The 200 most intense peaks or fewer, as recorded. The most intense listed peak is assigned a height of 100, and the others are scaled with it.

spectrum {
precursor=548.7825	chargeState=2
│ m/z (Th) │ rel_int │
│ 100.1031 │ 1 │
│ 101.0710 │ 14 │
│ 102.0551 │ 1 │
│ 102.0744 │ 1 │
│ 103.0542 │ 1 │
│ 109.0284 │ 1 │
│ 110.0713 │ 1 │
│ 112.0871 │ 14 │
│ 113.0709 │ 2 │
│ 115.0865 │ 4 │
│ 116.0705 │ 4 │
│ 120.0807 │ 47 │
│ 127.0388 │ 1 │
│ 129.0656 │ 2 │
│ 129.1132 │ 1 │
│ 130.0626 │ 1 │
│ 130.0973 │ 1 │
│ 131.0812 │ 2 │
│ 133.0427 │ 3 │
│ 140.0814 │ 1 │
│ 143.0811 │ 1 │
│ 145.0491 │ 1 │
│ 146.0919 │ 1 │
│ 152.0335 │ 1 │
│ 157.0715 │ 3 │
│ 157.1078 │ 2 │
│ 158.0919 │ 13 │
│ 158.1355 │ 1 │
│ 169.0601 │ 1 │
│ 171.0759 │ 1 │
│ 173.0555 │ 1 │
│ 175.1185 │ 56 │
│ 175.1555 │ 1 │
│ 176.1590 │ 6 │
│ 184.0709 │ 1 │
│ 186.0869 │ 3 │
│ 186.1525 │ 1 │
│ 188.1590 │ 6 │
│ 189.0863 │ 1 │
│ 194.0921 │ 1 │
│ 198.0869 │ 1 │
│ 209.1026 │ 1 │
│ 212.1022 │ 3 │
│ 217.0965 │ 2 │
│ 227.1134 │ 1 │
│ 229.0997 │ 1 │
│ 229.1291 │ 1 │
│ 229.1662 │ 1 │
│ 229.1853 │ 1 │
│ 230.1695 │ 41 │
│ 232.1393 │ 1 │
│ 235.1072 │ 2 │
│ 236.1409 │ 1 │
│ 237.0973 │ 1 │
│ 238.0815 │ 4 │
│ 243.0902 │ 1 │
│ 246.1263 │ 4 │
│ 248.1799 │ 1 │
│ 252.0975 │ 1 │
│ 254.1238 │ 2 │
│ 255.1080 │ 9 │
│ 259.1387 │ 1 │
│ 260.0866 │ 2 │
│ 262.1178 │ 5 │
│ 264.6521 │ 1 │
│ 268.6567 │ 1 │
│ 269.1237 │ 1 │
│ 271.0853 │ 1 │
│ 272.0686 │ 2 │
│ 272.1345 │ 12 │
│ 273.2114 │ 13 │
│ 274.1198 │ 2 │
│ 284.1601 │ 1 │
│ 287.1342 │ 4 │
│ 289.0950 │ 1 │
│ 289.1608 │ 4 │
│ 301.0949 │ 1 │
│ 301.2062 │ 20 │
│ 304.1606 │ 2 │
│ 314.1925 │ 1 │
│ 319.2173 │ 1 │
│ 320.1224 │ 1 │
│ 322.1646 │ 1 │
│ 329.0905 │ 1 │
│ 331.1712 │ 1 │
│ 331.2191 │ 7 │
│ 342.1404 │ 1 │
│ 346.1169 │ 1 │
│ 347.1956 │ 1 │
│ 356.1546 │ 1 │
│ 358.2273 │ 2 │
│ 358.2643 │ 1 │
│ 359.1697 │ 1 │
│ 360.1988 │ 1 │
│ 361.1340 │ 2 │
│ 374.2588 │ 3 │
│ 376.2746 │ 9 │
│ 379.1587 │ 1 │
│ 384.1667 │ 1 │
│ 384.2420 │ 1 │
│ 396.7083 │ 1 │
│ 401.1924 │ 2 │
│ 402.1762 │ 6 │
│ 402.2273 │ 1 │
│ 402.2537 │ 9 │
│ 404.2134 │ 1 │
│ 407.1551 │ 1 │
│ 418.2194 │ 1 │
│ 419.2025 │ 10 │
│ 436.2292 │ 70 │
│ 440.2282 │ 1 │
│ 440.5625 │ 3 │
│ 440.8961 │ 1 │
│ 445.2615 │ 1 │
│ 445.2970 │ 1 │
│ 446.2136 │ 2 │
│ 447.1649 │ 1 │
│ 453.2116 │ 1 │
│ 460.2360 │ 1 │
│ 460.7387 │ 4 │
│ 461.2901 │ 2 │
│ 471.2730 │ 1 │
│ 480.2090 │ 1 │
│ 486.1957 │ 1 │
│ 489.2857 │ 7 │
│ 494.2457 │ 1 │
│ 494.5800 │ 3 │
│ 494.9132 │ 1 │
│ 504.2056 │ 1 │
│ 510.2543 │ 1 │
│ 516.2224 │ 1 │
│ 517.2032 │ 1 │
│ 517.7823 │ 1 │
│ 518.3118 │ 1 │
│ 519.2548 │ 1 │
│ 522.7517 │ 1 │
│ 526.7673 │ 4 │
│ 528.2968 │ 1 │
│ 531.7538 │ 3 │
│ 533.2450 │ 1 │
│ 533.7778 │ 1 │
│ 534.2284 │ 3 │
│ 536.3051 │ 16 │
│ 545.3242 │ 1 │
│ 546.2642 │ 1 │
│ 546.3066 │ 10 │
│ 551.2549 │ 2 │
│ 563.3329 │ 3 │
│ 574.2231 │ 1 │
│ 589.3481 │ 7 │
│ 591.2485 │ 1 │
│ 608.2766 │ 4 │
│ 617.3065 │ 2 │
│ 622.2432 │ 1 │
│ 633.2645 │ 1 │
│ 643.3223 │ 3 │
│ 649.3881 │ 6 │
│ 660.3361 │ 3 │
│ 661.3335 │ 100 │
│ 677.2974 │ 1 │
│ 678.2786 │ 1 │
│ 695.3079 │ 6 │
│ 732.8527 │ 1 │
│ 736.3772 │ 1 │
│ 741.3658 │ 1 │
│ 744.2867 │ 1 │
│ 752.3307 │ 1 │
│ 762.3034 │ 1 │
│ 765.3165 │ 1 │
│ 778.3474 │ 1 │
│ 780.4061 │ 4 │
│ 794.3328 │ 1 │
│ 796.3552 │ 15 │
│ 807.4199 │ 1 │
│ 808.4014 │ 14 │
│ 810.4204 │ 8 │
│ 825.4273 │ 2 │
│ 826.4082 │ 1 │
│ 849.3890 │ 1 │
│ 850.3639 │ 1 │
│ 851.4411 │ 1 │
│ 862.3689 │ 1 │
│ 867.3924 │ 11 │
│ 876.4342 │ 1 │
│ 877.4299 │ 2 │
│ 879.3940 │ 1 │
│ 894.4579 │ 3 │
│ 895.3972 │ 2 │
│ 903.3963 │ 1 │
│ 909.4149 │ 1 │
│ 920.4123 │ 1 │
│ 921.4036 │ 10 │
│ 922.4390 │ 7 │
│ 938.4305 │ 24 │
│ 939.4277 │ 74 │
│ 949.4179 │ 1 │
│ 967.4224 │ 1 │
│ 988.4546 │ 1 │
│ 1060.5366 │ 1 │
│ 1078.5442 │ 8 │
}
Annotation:
mz,ion
661.3335,b(5)
436.2292,y(3)
175.1185,y(1)
120.0807,imm F
230.1695,cleaved tag
301.2062,b(1)
796.3552,y(7)
112.0871,imm R-NH3
808.4014,b(6)
158.0919,y(1)-NH3
273.2114,a(1)
272.1345,y(2)-NH3
419.2025,y(3)-NH3
546.3066,b(4)
402.2537,b(2)
922.4390,b(7)
489.2857,b(3)
695.3079,y(6)
262.1178,internal FN
780.4061,a(6)
289.1608,y(2)
608.2766,y(5)
643.3223,b(5)-H2O
374.2588,a(2)
534.2284,y(4)-NH3
361.1340,internal TSGD
157.1078,y(1)-H2O
461.2901,a(3)
260.0866,internal SGD
551.2549,y(4)
471.2730,b(3)-H2O
173.0555,internal GD
129.1132,imm R
189.0863,internal TS
518.3118,a(4)
533.2450,y(4)-H2O
418.2194,y(3)-H2O
528.2968,b(4)-H2O
778.3474,y(7)-H2O
320.1224,internal GDF
591.2485,y(5)-NH3
171.0759,internal TS-H2O
677.2974,y(6)-H2O
678.2786,y(6)-NH3
384.2420,b(2)-H2O
407.1551,internal SGDF
Candidate: [+229.1629]-ATSGDFNR
Posterior probability: 99%
PTMs: a TMT 6/10/11-plex tag on the N-terminus
Explained intensity: 57%
Cleavages seen: 7 of 7
Protein match: ELMO domain-containing protein (NEMVEDRAFT_v1g171873, A7SLG8)
Precursor neutral mass: 1095.550 Da
Order not fixed by the main ion series: none

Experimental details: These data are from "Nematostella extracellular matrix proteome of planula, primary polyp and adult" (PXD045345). The material is from Nematostella vectensis. enzyme=trypsin. Run on Q Exactive.